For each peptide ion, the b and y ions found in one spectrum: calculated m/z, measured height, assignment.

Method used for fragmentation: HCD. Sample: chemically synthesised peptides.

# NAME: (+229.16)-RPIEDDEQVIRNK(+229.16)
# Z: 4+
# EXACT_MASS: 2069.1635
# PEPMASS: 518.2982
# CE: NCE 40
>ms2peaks
- 193.639	11 = b1++
- 216.145	1 = y3+++
- 242.166	2 = b2++
- 298.708	2 = b3++
- 323.714	5 = y3++
- 363.229	17 = b4++
- 376.276	34 = y1+
- 380.256	8 = y4++
- 386.271	11 = b1+
- 420.742	61 = b5++
- 429.790	8 = y5++
- 478.256	100 = b6++
- 483.324	8 = b2+
- 490.319	40 = y2+
- 493.819	32 = y6++
- 527.625	8 = b11+++
- 542.777	56 = b7++
- 558.340	49 = y7++
- 562.307	4 = y12+++
- 565.639	4 = b12+++
- 606.807	83 = b8++
- 615.854	38 = y8++
- 656.341	25 = b9++
- 673.367	39 = y9++
- 712.883	5 = b10++
- 725.451	3 = b4+
- 737.889	31 = y10++
- 794.431	6 = y11++
- 840.478	5 = b5+
- 842.957	18 = y12++
- 955.505	8 = b6+
- 1084.547	9 = b7+
- 1212.606	12 = b8+
- 1311.674	3 = b9+
//

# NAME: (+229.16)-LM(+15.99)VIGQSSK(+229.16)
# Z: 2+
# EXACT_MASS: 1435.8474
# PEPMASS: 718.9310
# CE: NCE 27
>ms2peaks
- 343.254	85 = b1+
- 376.276	45 = y1+
- 463.308	28 = y2+
- 490.290	32 = b2+
- 547.807	8 = y8++
- 550.340	40 = y3+
- 589.358	36 = b3+
- 702.442	60 = b4+
- 735.420	100 = y5+
- 759.464	12 = b5+
- 848.504	50 = y6+
- 887.522	16 = b6+
- 947.572	23 = y7+
- 974.554	7 = b7+
//

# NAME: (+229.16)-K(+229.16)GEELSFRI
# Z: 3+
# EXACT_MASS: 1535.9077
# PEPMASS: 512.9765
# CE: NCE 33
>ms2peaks
- 132.102	16 = y1+
- 288.203	3 = y2+
- 294.218	18 = b1++
- 322.728	8 = b2++
- 387.250	40 = b3++
- 435.271	6 = y3+
- 447.240	8 = y7++
- 451.771	68 = b4++
- 508.313	53 = b5++
- 522.303	15 = y4+
- 551.829	100 = b6++
- 625.363	43 = b7++
- 635.388	49 = y5+
- 764.430	14 = y6+
- 893.473	5 = y7+
- 950.494	11 = y8+
//

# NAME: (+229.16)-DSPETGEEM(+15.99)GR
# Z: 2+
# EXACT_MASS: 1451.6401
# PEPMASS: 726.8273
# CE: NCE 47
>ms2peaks
- 175.119	40 = y1+
- 232.140	35 = y2+
- 345.197	100 = b1+
- 379.176	3 = y3+
- 432.229	54 = b2+
- 529.282	5 = b3+
- 658.325	37 = b4+
- 759.372	13 = b5+
- 816.394	22 = b6+
- 945.436	25 = b7+
- 1074.479	7 = b8+
//

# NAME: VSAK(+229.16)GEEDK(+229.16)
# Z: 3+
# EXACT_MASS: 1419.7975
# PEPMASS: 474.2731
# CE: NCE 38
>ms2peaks
- 187.108	21 = b2+
- 246.155	6 = y2++
- 308.205	2 = b4++
- 376.276	100 = y1+
- 491.303	71 = y2+
- 582.337	78 = y6++
- 617.856	78 = y7++
- 620.345	97 = y3+
- 661.372	80 = y8++
- 672.424	4 = b5+
- 749.388	12 = y4+
- 806.409	36 = y5+
//

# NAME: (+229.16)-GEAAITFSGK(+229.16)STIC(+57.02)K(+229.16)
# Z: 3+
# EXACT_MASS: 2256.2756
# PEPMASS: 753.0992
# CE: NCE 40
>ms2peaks
- 287.192	17 = b1+
- 376.276	49 = y1+
- 416.234	55 = b2+
- 487.271	47 = b3+
- 536.306	46 = y2+
- 558.308	100 = b4+
- 626.378	11 = y7++
- 649.390	25 = y3+
- 669.894	9 = y8++
- 671.393	48 = b5+
- 710.914	11 = b10++
- 743.429	10 = y9++
- 750.438	19 = y4+
- 754.430	21 = b11++
- 772.440	29 = b6+
- 793.952	10 = y10++
- 804.953	12 = b12++
- 837.470	34 = y5+
- 850.495	7 = y11++
- 861.496	4 = b13++
- 886.013	7 = y12++
- 919.509	13 = b7+
- 921.532	8 = y13++
- 941.511	5 = b14++
- 1006.541	15 = b8+
- 1251.750	7 = y7+
- 1338.781	9 = y8+
- 1485.850	6 = y9+
- 1586.898	6 = y10+
//

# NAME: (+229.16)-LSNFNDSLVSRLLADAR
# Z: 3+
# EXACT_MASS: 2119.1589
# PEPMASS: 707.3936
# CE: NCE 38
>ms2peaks
- 175.119	8 = y1+
- 246.156	100 = y2+
- 343.254	6 = b1+
- 430.286	2 = b2+
- 432.220	1 = y4+
- 544.329	4 = b3+
- 545.304	2 = y5+
- 600.857	9 = y11++
- 658.388	2 = y6+
- 691.398	2 = b4+
- 731.896	2 = b11++
- 788.438	1 = b12++
- 844.980	1 = b13++
- 880.499	2 = b14++
- 889.463	2 = y16++
- 920.468	6 = b6+
- 938.012	29 = b15++
- 973.531	1 = b16++
- 1007.500	2 = b7+
- 1120.584	1 = b8+
//

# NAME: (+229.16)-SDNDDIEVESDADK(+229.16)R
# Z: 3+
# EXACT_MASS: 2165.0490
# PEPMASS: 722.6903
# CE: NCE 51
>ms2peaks
- 175.119	47 = y1+
- 266.692	41 = y2++
- 317.202	17 = b1+
- 324.206	1 = y3++
- 359.724	3 = y4++
- 432.229	48 = b2+
- 460.754	1 = y6++
- 532.377	28 = y2+
- 546.272	20 = b3+
- 647.404	1 = y3+
- 661.299	40 = b4+
- 718.441	5 = y4+
- 776.326	100 = b5+
- 889.410	6 = b6+
- 920.500	1 = y6+
- 1018.453	6 = b7+
- 1049.542	1 = y7+
//

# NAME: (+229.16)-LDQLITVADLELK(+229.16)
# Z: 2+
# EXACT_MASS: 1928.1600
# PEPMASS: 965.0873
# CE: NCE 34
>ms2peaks
- 343.254	30 = b1+
- 376.276	61 = y1+
- 458.281	100 = b2+
- 459.279	10 = y6++
- 489.360	48 = y2+
- 586.340	47 = b3+
- 618.402	19 = y3+
- 672.421	3 = y10++
- 699.424	71 = b4+
- 731.486	63 = y4+
- 812.508	61 = b5+
- 846.513	21 = y5+
- 913.556	32 = b6+
- 917.551	48 = y6+
- 1012.624	22 = b7+
- 1016.619	19 = y7+
- 1083.661	16 = b8+
- 1117.667	56 = y8+
- 1198.688	43 = b9+
- 1230.751	30 = y9+
- 1311.772	10 = b10+
- 1343.835	11 = y10+
- 1440.815	14 = b11+
- 1471.893	18 = y11+
- 1553.899	6 = b12+
- 1586.920	9 = y12+
//

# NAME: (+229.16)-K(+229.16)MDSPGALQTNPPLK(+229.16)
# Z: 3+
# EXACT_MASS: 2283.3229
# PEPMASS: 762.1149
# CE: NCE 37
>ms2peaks
- 293.710	15 = y3++
- 342.236	37 = y4++
- 359.738	1 = b2++
- 376.276	31 = y1+
- 417.251	54 = b3++
- 460.767	9 = b4++
- 489.360	14 = y2+
- 509.294	2 = b5++
- 537.805	24 = b6++
- 573.323	64 = b7++
- 586.413	61 = y3+
- 587.428	23 = b1+
- 629.865	37 = b8++
- 683.465	100 = y4+
- 693.894	30 = b9++
- 718.469	3 = b2+
- 744.418	7 = b10++
- 797.508	10 = y5+
- 801.440	8 = b11++
- 833.496	25 = b3+
- 898.556	8 = y6+
- 920.528	10 = b4+
- 1026.615	2 = y7+
- 1074.602	5 = b6+
- 1145.639	12 = b7+
- 1258.723	8 = b8+
- 1386.781	3 = b9+
- 1601.872	2 = b11+
//

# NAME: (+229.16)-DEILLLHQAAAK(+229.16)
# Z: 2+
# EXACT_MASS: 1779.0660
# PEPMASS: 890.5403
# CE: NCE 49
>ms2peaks
- 345.197	41 = b1+
- 376.276	19 = y1+
- 447.313	13 = y2+
- 474.240	100 = b2+
- 518.350	10 = y3+
- 540.840	2 = y8++
- 587.324	69 = b3+
- 589.387	15 = y4+
- 700.408	65 = b4+
- 717.446	7 = y5+
- 718.445	1 = y11++
- 813.492	30 = b5+
- 854.505	3 = y6+
- 926.576	6 = b6+
- 967.589	2 = y7+
- 1063.635	1 = b7+
//

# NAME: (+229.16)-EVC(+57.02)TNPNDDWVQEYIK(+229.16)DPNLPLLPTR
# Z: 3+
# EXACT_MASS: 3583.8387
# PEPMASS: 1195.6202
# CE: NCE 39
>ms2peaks
- 175.119	7 = y1+
- 359.213	23 = b1+
- 373.219	12 = y3+
- 458.281	12 = b2+
- 486.303	4 = y4+
- 618.312	12 = b3+
- 696.440	13 = y6+
- 719.360	9 = b4+
- 746.956	2 = y11++
- 809.524	5 = y7+
- 833.402	31 = b5+
- 885.030	2 = y13++
- 923.567	1 = y8+
- 949.551	2 = y14++
- 1013.580	1 = y15++
- 1020.620	100 = y9+
- 1044.498	2 = b7+
- 1135.647	5 = y10+
- 1159.525	5 = b8+
- 1274.552	15 = b9+
- 1283.120	3 = b17++
- 1388.668	2 = b19++
- 1460.631	2 = b10+
- 1492.905	3 = y11+
- 1559.700	2 = b11+
- 1605.989	3 = y12+
//

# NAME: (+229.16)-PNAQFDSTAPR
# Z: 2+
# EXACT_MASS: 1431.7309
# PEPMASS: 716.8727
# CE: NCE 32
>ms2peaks
- 272.172	18 = y2+
- 441.266	9 = b2+
- 512.303	9 = b3+
- 531.289	100 = y5+
- 640.362	18 = b4+
- 902.457	55 = b6+
- 1161.574	9 = b9+
//

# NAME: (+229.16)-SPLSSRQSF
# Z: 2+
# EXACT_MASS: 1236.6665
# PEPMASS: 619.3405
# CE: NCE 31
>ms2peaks
- 166.086	11 = y1+
- 253.118	11 = y2+
- 317.202	66 = b1+
- 381.177	3 = y3+
- 429.256	32 = b6++
- 461.243	3 = y8++
- 493.285	7 = b7++
- 527.339	23 = b3+
- 536.801	19 = b8++
- 614.371	26 = b4+
- 624.310	5 = y5+
- 701.403	15 = b5+
- 711.342	10 = y6+
- 824.426	4 = y7+
- 857.504	4 = b6+
- 921.479	100 = y8+
//